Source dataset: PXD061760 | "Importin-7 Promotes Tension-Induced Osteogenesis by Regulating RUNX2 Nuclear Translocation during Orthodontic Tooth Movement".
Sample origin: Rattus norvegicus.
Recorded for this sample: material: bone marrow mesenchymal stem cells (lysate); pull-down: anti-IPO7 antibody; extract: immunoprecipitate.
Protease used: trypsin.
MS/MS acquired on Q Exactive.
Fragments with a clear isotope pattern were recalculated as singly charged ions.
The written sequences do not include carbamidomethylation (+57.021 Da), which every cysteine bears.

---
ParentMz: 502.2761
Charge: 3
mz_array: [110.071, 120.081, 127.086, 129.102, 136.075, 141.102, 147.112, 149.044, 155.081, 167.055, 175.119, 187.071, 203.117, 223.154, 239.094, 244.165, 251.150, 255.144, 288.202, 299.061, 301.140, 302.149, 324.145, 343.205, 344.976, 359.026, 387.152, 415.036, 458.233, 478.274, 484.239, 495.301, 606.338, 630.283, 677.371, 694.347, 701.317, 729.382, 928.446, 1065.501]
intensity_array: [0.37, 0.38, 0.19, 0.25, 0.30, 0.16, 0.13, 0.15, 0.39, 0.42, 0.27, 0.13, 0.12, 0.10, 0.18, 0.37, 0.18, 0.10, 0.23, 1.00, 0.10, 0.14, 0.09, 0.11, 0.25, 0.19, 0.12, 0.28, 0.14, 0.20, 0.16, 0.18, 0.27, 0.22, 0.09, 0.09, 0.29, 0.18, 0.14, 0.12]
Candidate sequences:
#1 HLLNQAVGEEAVPK [0.99]
Modifications: none; Molecular formula: C66H109N19O21; Calculated mass: 1503.8045 Da; Cleavages seen: 7 of 13; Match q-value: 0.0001; Organism: Rattus norvegicus; Precursor neutral mass: 1503.806 Da; Stretches of unproven order: H1-L2, L3-N4, G8-V12
Ions assigned: imm. H = 110.071 | y1-H2O = 129.102 | y1 = 147.112 | a2 = 223.154 | y2 = 244.165 | b2 = 251.150 | internal GEEA = 387.152 | b4 = 478.274 | b5 = 606.338 | b6 = 677.371 | y7 = 729.382